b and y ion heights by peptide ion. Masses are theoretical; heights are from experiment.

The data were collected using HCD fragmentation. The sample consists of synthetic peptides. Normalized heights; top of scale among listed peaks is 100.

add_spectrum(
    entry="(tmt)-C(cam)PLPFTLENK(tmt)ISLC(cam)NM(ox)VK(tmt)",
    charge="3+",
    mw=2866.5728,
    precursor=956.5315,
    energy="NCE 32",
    ms2={376.276: (38, "y1"), 390.201: (100, "b1"), 475.344: (8, "y2"), 600.338: (46, "b3"), 829.971: (31, "b10 2+"), 840.981: (8, "y10 2+"), 844.459: (8, "b5"), 886.513: (38, "b11 2+"), 896.453: (8, "y5"), 930.029: (15, "b12 2+"), 986.571: (8, "b13 2+"), 1066.586: (8, "b14 2+"), 1096.569: (8, "y7"), 1134.628: (15, "y15 2+"), 1239.697: (23, "y17 2+")}
)

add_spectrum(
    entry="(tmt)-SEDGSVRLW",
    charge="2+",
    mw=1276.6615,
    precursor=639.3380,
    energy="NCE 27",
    ms2={205.097: (5, "y1"), 317.202: (4, "b1"), 318.181: (4, "y2"), 446.245: (13, "b2"), 474.282: (3, "y3"), 480.751: (37, "b7 2+"), 537.293: (19, "b8 2+"), 561.272: (88, "b3"), 705.325: (10, "b5"), 717.404: (100, "y6"), 804.394: (7, "b6"), 832.431: (12, "y7"), 961.474: (6, "y8")}
)

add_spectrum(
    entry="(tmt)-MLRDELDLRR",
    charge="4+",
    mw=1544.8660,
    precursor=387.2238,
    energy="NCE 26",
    ms2={175.119: (6, "y1"), 222.656: (100, "y3 2+"), 361.211: (1, "b1"), 373.215: (3, "b4 2+"), 401.233: (1, "y6 2+"), 437.736: (5, "b5 2+"), 457.925: (1, "b9 3+"), 458.746: (1, "y7 2+"), 494.278: (2, "b6 2+"), 551.792: (77, "b7 2+")}
)

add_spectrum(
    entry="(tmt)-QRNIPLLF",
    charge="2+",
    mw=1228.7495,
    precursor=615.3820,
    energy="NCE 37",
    ms2={166.086: (14, "y1"), 279.170: (22, "y2"), 358.229: (5, "b1"), 371.232: (27, "b4 2+"), 419.758: (68, "b5 2+"), 476.301: (100, "b6 2+"), 489.307: (8, "y4"), 514.330: (4, "b2"), 532.843: (41, "b7 2+"), 628.373: (11, "b3"), 741.457: (12, "b4"), 951.594: (21, "b6"), 1064.678: (3, "b7")}
)

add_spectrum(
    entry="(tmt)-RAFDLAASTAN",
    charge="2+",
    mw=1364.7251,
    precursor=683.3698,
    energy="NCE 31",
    ms2={133.061: (49, "y1"), 204.098: (45, "y2"), 305.146: (12, "y3"), 386.271: (5, "b1"), 392.178: (11, "y4"), 416.748: (12, "b5 2+"), 452.266: (35, "b6 2+"), 457.308: (1, "b2"), 463.215: (4, "y5"), 487.785: (60, "b7 2+"), 531.301: (73, "b8 2+"), 534.252: (1, "y6"), 581.825: (100, "b9 2+"), 604.377: (3, "b3"), 617.343: (83, "b10 2+"), 647.336: (5, "y7"), 719.404: (27, "b4"), 832.488: (4, "b5"), 903.525: (9, "b6"), 974.562: (13, "b7"), 1061.594: (8, "b8"), 1162.642: (4, "b9"), 1233.679: (3, "b10")}
)

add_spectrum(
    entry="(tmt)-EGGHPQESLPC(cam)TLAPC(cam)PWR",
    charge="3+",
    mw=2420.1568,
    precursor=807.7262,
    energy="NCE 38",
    ms2={175.119: (24, "y1"), 305.661: (18, "b4 2+"), 354.187: (4, "b5 2+"), 358.171: (3, "y5 2+"), 359.213: (10, "b1"), 416.234: (4, "b2"), 418.217: (42, "b6 2+"), 458.251: (9, "y3"), 473.256: (20, "b3"), 482.738: (33, "b7 2+"), 526.254: (32, "b8 2+"), 582.796: (6, "b9 2+"), 610.315: (100, "b4"), 618.282: (3, "y4"), 629.297: (3, "y10 2+"), 707.367: (4, "b5"), 715.334: (33, "y5"), 786.372: (18, "y6"), 818.404: (26, "b13 2+"), 835.426: (3, "b6"), 899.456: (12, "y7"), 964.469: (4, "b7"), 1000.503: (11, "y8"), 1051.501: (5, "b8"), 1160.534: (10, "y9"), 1164.585: (4, "b9"), 1257.587: (52, "y10"), 1370.671: (2, "y11"), 1457.703: (5, "y12")}
)

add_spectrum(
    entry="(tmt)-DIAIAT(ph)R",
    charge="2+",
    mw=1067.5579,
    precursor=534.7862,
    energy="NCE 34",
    ms2={175.119: (73, "y1"), 345.197: (81, "b1"), 458.281: (35, "b2"), 529.318: (100, "b3"), 642.402: (72, "b4"), 713.440: (32, "b5")}
)

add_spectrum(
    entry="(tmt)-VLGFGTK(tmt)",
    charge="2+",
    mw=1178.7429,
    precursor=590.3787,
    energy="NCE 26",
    ms2={329.239: (83, "b1"), 376.276: (16, "y1"), 442.323: (56, "b2"), 477.323: (6, "y2"), 499.344: (19, "b3"), 534.345: (35, "y3"), 646.413: (24, "b4"), 681.413: (17, "y4"), 703.434: (7, "b5"), 738.435: (75, "y5"), 804.482: (9, "b6"), 851.519: (100, "y6")}
)

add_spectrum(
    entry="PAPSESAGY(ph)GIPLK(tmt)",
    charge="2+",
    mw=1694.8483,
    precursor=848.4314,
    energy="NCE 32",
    ms2={169.097: (6, "b2"), 266.150: (1, "b3"), 353.182: (2, "b4"), 376.276: (23, "y1"), 482.225: (5, "b5"), 489.360: (4, "y2"), 569.257: (3, "b6"), 586.413: (100, "y3"), 640.294: (3, "b7"), 699.497: (5, "y4"), 756.518: (16, "y5"), 764.387: (38, "y12 2+"), 799.905: (6, "y13 2+"), 940.345: (2, "b9"), 997.366: (2, "b10"), 999.548: (5, "y6"), 1056.569: (16, "y7"), 1110.450: (4, "b11"), 1127.606: (8, "y8"), 1214.638: (8, "y9"), 1430.713: (3, "y11"), 1527.766: (1, "y12")}
)

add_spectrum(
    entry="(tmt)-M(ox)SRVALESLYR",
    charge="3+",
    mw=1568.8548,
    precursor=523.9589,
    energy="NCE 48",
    ms2={175.119: (100, "y1"), 338.182: (16, "y2"), 377.206: (5, "b1"), 451.266: (7, "y3"), 452.268: (3, "b6 2+"), 464.238: (2, "b2"), 516.789: (2, "b7 2+"), 538.298: (48, "y4"), 553.819: (21, "y9 2+"), 597.336: (15, "y10 2+"), 667.341: (28, "y5"), 780.425: (18, "y6"), 851.462: (26, "y7"), 950.531: (13, "y8")}
)

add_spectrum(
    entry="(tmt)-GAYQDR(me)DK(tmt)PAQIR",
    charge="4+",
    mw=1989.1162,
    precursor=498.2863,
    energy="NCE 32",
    ms2={175.119: (57, "y1"), 292.679: (11, "y5 2+"), 358.229: (20, "b2"), 409.589: (60, "y8 3+"), 447.932: (8, "y9 3+"), 469.598: (20, "b8 3+"), 471.308: (48, "y6 2+"), 487.299: (17, "y4"), 521.292: (34, "b3"), 525.264: (43, "b7 2+"), 525.628: (37, "b10 3+"), 528.822: (44, "y7 2+"), 568.314: (100, "b11 3+"), 568.651: (95, "y12 3+"), 584.352: (31, "y5"), 606.009: (57, "b12 3+"), 764.378: (27, "b5"), 851.967: (10, "b11 2+")}
)

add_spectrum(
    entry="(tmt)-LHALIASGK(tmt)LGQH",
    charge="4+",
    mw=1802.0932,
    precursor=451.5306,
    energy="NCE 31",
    ms2={156.077: (100, "y1"), 240.660: (85, "b2 2+"), 276.179: (90, "b3 2+"), 284.135: (3, "y2"), 332.721: (60, "b4 2+"), 341.157: (9, "y3"), 343.254: (26, "b1"), 389.263: (15, "b5 2+"), 406.253: (2, "y5 2+"), 424.781: (6, "b6 2+"), 434.764: (21, "y6 2+"), 450.627: (7, "b9 3+"), 454.241: (8, "y4"), 478.280: (45, "y7 2+"), 480.313: (63, "b2"), 507.329: (5, "b11 3+"), 513.798: (93, "y8 2+"), 551.350: (86, "b3"), 570.340: (59, "y9 2+"), 626.882: (15, "y10 2+"), 662.401: (5, "y11 2+"), 664.434: (42, "b4"), 760.490: (7, "b11 2+"), 868.520: (3, "y6"), 955.552: (3, "y7"), 1026.589: (4, "y8")}
)

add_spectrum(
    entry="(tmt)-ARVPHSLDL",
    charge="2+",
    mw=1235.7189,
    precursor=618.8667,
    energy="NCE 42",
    ms2={132.102: (8, "y1"), 247.129: (19, "y2"), 301.207: (15, "b1"), 327.218: (18, "b4 2+"), 395.748: (78, "b5 2+"), 439.264: (100, "b6 2+"), 457.308: (46, "b2"), 495.806: (29, "b7 2+"), 553.319: (97, "b8 2+"), 556.377: (12, "b3"), 584.304: (8, "y5"), 653.430: (11, "b4"), 681.357: (18, "y6"), 790.489: (12, "b5"), 877.521: (7, "b6")}
)

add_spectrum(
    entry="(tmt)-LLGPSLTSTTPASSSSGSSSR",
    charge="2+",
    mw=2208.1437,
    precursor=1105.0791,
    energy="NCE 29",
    ms2={175.119: (14, "y1"), 262.151: (3, "y2"), 343.254: (100, "b1"), 349.183: (3, "y3"), 436.215: (3, "y4"), 456.338: (92, "b2"), 493.237: (6, "y5"), 513.360: (59, "b3"), 580.269: (4, "y6"), 610.413: (2, "b4"), 667.301: (6, "y7"), 697.445: (16, "b5"), 754.333: (8, "y8"), 810.529: (22, "b6"), 841.365: (8, "y9"), 848.903: (3, "y18 2+"), 877.414: (3, "y19 2+"), 911.576: (19, "b7"), 912.402: (3, "y10"), 933.956: (3, "y20 2+"), 998.608: (9, "b8"), 1009.454: (63, "y11"), 1099.656: (15, "b9"), 1110.502: (19, "y12"), 1200.704: (32, "b10"), 1211.550: (17, "y13"), 1298.582: (33, "y14"), 1368.794: (5, "b12"), 1399.630: (44, "y15"), 1455.826: (5, "b13"), 1512.714: (11, "y16"), 1542.858: (3, "b14"), 1599.746: (6, "y17"), 1629.890: (2, "b15"), 1696.798: (43, "y18"), 1716.922: (3, "b16"), 1753.820: (72, "y19"), 1866.904: (41, "y20")}
)